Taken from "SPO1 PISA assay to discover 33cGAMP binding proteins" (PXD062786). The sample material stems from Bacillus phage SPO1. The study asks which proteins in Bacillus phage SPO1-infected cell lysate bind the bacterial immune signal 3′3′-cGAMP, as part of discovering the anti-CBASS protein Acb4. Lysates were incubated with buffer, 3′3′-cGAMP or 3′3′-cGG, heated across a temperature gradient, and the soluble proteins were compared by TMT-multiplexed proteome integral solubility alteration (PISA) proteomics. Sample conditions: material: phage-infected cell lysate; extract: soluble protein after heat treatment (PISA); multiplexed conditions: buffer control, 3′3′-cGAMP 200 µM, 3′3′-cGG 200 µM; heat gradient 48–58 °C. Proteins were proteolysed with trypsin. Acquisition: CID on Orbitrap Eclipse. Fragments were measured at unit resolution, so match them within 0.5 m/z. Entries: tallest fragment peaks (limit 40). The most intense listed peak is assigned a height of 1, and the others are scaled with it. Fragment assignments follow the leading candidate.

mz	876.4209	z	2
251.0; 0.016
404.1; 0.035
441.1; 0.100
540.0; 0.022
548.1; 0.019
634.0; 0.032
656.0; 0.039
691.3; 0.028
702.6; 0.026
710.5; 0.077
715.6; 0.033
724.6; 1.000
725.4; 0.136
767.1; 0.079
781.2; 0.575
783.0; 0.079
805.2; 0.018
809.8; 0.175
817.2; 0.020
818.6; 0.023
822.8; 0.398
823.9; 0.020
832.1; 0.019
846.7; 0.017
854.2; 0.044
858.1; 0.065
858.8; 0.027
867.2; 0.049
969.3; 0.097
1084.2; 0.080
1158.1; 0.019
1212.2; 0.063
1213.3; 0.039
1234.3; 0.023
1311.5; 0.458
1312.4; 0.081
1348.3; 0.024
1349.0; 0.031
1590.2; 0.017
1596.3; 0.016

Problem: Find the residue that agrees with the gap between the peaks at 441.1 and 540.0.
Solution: The interval measures 98.9 and matches valine (V), residue mass 99.1.

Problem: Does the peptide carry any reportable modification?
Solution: Yes, it bears a TMTpro tag on the N-terminus.

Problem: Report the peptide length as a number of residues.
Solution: 13 residues.

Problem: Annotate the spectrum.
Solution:
724.6  b10^2
781.2  b11^2
1311.5  b9
809.8  b12^2
441.1  y4
969.3  b6
1312.4  b9+i
1084.2  b7
783.0  y7
1212.2  b8
867.2  prec-H2O^2
854.2  b5
1213.3  b8+i
404.1  b1
634.0  b3
691.3  b4
1348.3  y12
540.0  y5

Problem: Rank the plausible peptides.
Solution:
* [+304.2071]-VTEGYDDQVHIGD: very strong, 99%

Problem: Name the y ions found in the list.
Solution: y4, y5, y7 and y12.

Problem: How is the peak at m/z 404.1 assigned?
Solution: m/z 404.1 represents b1, namely the first residue (V), charge 1+.

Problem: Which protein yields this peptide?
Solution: Gp34.73 (34.73, B6V314), residues 34 to 46.

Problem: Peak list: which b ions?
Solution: b1, b3, b4, b5, b6, b7, b8, b9, b10, b11 and b12.